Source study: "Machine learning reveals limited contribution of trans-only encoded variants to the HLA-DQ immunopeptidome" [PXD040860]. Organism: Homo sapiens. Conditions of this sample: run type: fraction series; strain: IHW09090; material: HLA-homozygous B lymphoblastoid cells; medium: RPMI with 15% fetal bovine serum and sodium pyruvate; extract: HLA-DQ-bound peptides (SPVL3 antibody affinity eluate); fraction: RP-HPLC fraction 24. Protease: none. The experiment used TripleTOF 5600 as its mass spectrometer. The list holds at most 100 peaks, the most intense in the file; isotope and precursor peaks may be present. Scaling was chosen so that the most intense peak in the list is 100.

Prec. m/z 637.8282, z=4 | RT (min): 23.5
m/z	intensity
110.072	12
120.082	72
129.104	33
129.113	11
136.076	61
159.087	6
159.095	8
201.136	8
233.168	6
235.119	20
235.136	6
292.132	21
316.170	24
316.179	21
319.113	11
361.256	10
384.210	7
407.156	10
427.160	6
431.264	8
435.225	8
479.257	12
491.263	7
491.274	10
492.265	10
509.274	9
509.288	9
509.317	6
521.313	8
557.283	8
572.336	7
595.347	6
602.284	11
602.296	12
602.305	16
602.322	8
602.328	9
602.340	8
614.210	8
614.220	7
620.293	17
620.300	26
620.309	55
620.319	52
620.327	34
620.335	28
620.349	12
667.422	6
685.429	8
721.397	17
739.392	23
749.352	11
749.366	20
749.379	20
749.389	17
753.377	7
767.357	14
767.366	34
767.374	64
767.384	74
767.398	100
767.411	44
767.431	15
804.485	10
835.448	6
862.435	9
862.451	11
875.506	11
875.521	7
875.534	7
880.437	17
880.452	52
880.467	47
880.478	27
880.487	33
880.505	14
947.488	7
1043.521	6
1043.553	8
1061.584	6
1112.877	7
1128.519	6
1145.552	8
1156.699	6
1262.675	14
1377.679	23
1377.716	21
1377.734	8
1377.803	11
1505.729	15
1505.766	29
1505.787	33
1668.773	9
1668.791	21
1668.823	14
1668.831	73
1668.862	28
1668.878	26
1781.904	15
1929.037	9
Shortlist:
  HPVTGQFLYQDSNWASKVEKLT, 99%
Modifications: none; Calculated mass: 2547.2758 Da; Mass error: +3.1 ppm; Explained intensity: 31%; From protein: Transferrin receptor protein 1 (TFRC, P02786); Protein positions: 515-536; Protein's organism: Homo sapiens; Observed mass: 2547.284 Da; Residues the ladder does not order: H1-P2, V3-G5, S12-N13, S16-T22
Fragment assignments: 110.072 (Imm-H); 120.082 (Imm-F); 136.076 (Imm-Y); 235.119 (b2); 316.179 (b3-H2O); 407.156 (int(YQD)); 492.265 (b5); 572.336 (y5-NH3); 602.305 (b6-H2O); 620.319 (b6); 739.392 (a7); 749.379 (b7-H2O); 753.377 (y13^2); 767.384 (b7); 804.485 (y7); 862.451 (b8-H2O); 875.521 (y8); 880.467 (b8); 1043.521 (b9); 1061.584 (y9); 1262.675 (y11); 1377.716 (y12); 1505.766 (y13); 1668.823 (y14); 1781.904 (y15)